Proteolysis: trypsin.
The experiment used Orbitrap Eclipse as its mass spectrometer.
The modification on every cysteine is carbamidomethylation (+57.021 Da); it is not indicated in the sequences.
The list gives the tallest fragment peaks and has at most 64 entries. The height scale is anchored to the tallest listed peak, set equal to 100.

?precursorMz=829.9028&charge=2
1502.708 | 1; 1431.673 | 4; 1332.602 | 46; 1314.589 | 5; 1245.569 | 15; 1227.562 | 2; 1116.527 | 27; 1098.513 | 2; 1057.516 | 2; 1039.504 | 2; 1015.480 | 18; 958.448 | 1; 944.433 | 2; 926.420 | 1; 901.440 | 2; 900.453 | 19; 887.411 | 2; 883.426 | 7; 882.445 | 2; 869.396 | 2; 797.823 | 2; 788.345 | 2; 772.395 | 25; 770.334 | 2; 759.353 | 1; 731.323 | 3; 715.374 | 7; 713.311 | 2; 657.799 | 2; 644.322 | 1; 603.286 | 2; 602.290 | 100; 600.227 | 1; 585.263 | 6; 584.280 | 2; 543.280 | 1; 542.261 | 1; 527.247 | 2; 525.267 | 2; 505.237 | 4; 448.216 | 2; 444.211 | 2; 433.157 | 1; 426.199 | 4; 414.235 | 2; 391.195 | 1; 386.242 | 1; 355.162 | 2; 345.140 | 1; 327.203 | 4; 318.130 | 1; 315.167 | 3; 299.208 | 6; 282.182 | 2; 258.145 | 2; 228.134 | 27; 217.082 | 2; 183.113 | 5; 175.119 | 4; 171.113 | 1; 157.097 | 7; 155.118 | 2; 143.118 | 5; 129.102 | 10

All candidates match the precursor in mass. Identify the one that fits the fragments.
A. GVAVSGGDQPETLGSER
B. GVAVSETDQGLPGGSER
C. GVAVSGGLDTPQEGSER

B = GVAVSETDQGLPGGSER.

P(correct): 99%
Fragment annotation:
129.10 a2
143.12 int VA-CO
157.10 b2
171.11 int VA
175.12 y1
217.08 int SE
228.13 b3
258.15 int AVS
299.21 a4
318.13 int SET
327.20 b4
345.14 int TDQ
386.24 a5
391.20 y3
414.24 b5
433.16 int SETD
448.22 y4
505.24 y5
525.27 b6-H2O
543.28 b6
584.28 y6-H2O
585.26 y6-NH3
602.29 y6
644.32 b7
657.80 y13-H2O++
715.37 y7
759.35 b8
772.40 y8
869.40 b9-H2O
882.45 y9-H2O
883.43 y9-NH3
887.41 b9
900.45 y9
926.42 b10-H2O
944.43 b10
1015.48 y10
1039.50 b11-H2O
1057.52 b11
1098.51 y11-H2O
1116.53 y11
1227.56 y12-H2O
1245.57 y12
1314.59 y13-H2O
1332.60 y13
1431.67 y14
1502.71 y15